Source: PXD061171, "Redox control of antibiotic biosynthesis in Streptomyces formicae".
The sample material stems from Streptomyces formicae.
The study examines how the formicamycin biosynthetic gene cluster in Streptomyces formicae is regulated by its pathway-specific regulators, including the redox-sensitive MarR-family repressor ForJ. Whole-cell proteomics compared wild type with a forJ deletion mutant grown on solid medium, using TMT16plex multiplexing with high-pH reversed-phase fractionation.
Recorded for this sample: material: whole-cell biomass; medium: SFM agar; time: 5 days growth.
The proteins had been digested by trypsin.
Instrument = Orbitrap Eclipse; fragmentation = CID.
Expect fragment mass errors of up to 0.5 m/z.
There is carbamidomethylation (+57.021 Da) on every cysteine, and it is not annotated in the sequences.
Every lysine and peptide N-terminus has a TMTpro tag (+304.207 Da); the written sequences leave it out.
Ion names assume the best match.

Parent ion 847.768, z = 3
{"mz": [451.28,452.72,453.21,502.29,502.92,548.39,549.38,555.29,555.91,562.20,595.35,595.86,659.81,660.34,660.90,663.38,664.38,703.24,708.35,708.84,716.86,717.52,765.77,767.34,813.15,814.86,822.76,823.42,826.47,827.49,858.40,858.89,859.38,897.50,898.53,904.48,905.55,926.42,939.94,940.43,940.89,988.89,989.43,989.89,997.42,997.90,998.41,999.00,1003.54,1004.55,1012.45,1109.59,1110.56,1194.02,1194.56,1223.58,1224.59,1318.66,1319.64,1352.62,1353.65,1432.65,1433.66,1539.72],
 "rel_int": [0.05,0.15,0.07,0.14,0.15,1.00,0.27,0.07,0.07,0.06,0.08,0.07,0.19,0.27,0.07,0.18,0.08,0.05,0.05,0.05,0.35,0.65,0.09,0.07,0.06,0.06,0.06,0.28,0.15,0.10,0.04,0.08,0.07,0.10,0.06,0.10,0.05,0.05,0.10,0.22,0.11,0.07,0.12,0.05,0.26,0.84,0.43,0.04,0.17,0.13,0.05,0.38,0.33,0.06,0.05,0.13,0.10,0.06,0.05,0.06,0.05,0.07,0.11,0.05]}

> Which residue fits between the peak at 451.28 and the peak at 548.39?
Difference 97.11, in line with proline (P) (residue mass 97.05).

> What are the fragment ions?
451.28 is y1 +K; 548.39 is y2 +P; 663.38 is y3 +D; 826.47 is y4 +Y; 897.50 is y5 +A; 1012.45 is y6 +D; 1109.59 is y7 +P; 555.29 is y7(2+); 1223.58 is y8 +N; 1352.62 is y9 +E; 767.34 is b4; 904.48 is b5 +H; 452.72 is b5(2+); 1003.54 is b6 +V; 502.29 is b6(2+); 595.35 is b7(2+) +W; 1318.66 is b8 +E; 660.34 is b8(2+); 1432.65 is b9 +N; 716.86 is b9(2+); 765.77 is b10(2+) +P; 858.40 is b12(2+) +DA; 940.43 is b13(2+) +Y; 997.90 is b14(2+) +D; 549.38 is y2 isotope; 664.38 is y3 isotope; 827.49 is y4 isotope; 898.53 is y5 isotope; 905.55 is b5 isotope; 1004.55 is b6 isotope; 1110.56 is y7 isotope; 1224.59 is y8 isotope; 1319.64 is b8 isotope; 1353.65 is y9 isotope

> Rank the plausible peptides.
EVFSHVWENPDAYDPK - 99%